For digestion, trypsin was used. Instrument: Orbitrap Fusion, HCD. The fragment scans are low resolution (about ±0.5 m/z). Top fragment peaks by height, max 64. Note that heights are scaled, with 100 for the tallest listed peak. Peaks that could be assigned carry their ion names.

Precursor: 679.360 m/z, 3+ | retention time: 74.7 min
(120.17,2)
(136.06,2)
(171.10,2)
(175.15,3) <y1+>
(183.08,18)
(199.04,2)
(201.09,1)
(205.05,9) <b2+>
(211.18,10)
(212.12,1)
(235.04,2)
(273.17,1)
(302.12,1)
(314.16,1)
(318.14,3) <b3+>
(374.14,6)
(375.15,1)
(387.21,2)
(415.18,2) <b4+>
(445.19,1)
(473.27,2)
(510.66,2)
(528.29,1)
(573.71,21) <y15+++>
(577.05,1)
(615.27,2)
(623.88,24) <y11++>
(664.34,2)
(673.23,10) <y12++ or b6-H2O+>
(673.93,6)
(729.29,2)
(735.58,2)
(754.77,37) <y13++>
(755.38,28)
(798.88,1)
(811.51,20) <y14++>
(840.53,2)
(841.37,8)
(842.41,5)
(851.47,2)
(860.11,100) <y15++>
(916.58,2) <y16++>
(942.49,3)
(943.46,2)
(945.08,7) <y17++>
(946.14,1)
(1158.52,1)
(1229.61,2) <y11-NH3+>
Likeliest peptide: FGLPIYVPEREASMLASR (99%)
Chemical formula: C92H146N24O26S | Monoisotopic mass: 2035.0561 Da | Matched intensity: 66% | Cleavages seen: 7 of 17 | Observed mass: 2035.058 Da | Stretches of unproven order: Y6-V7, P8-S17